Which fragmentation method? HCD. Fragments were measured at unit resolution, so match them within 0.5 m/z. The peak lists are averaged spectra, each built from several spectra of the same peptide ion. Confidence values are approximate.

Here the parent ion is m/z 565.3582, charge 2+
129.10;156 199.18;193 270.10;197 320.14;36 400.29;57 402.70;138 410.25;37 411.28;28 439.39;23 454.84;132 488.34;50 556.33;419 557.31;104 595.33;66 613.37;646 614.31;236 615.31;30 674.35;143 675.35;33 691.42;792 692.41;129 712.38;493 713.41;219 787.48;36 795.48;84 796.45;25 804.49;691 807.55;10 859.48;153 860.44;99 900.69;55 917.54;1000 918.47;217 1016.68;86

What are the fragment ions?
y3 at 400.29 | y5 at 691.42 | y6 at 804.49 | y6²⁺ at 402.70 | y7 at 917.54 | y8 at 1016.68 | b4 at 439.39 | y1-H2O at 129.10 | y5-NH3 at 674.35 | y6-NH3 at 787.48 | y7-NH3 at 900.69 | b6-H2O at 712.38 | precursor-H2O²⁺ at 556.33 | y5-NH3 isotope at 675.35 | y5 isotope at 692.41 | y7 isotope at 918.47

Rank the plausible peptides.
LVLIQYRPK
Probability: 0.99

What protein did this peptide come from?
Undecaprenyl phosphate-alpha-4-amino-4-deoxy-L-arabinose arabinosyl transferase (arnT, P76473), residues 542 to 550.

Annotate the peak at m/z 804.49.
The annotation at m/z 804.49 is y6, which stands for the last 6 residues (IQYRPK), charge 1+.